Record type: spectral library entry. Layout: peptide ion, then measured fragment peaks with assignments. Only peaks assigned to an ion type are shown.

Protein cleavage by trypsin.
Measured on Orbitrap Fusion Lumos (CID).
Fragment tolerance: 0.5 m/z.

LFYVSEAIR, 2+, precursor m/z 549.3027
-----
233.10/21 a2
261.14/19 b2
359.24/5 y3
424.13/15 b3
487.96/21 y4
523.22/20 b4
540.22/18 precursor-H2O++
575.12/35 y5
610.20/4 b5
674.25/29 y6
739.10/4 b6
810.25/4 b7
837.28/100 y7
923.31/8 b8
-----
How sure: 0.99

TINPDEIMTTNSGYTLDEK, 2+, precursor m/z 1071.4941
-----
391.02/11 y3
605.07/30 y5
652.20/12 b6-H2O
670.13/9 b6
765.10/24 b7-H2O
766.03/14 b7-H2O isotope
783.11/19 b7
825.18/23 y7
826.21/14 y7 isotope
896.23/22 b8-H2O
898.23/27 y16-H2O++
907.23/94 y16++
912.31/40 y8
964.26/88 y17++
1026.25/52 y9
1127.41/43 y10
1228.42/55 y11
1359.69/100 y12
1472.64/35 y13
1519.51/10 b14-H2O
1537.61/13 b14
1601.60/13 y14
1813.60/41 y16
1866.72/12 b17
-----
How sure: 0.99

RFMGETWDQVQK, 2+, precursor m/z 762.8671
-----
258.03/16 y2-NH3
275.22/10 y2
484.19/24 y4-H2O
485.14/29 y4-NH3
502.14/29 y4
617.00/23 y5
620.96/36 b5
705.08/9 b6-NH3
904.26/24 y7
908.25/23 b7
1023.37/100 b8
1090.28/12 y9
1151.42/60 b9
1221.42/8 y10
1250.48/85 b10
1378.69/43 b11
1379.89/10 b11 isotope
-----
How sure: 0.99